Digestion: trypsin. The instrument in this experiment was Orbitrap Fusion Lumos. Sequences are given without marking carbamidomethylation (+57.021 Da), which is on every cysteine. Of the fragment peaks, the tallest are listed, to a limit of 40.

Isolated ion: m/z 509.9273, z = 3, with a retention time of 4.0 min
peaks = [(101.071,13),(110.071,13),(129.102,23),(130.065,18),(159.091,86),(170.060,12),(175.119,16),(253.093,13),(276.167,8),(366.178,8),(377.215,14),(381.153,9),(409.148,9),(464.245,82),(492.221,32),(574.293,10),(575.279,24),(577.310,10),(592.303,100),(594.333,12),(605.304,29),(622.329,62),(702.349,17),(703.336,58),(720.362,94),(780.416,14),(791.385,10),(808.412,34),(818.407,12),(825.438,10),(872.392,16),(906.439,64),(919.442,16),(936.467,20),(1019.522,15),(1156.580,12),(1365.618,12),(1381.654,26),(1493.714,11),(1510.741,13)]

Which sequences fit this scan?
KQDHLWQQSTTR, probability 99%

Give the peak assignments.
101.071 (immonium Q), 110.071 (immonium H), 159.091 (immonium W), 175.119 (y1), 253.093 (internal-DH), 276.167 (y2), 366.178 (internal-DHL), 377.215 (y3), 381.153 (internal-QDH), 464.245 (y4), 492.221 (b4-NH3), 574.293 (y5-H2O), 575.279 (y5-NH3), 592.303 (y5), 594.333 (a5), 605.304 (b5-NH3), 622.329 (b5), 702.349 (y6-H2O), 703.336 (y6-NH3), 720.362 (y6), 780.416 (a6), 791.385 (b6-NH3), 808.412 (b6), 906.439 (y7), 919.442 (b7-NH3), 936.467 (b7), 1019.522 (y8), 1156.580 (y9), 1381.654 (y11-H2O)

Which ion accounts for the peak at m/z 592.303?
m/z 592.303 corresponds to y5, i.e. the last 5 residues (QSTTR), charge 1+.

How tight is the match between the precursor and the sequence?
Referenced to the computed m/z of 509.9269, the error is +0.7 ppm.

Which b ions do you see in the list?
b5, b6 and b7.

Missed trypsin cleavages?
Missed cleavage count: 1; located after K1.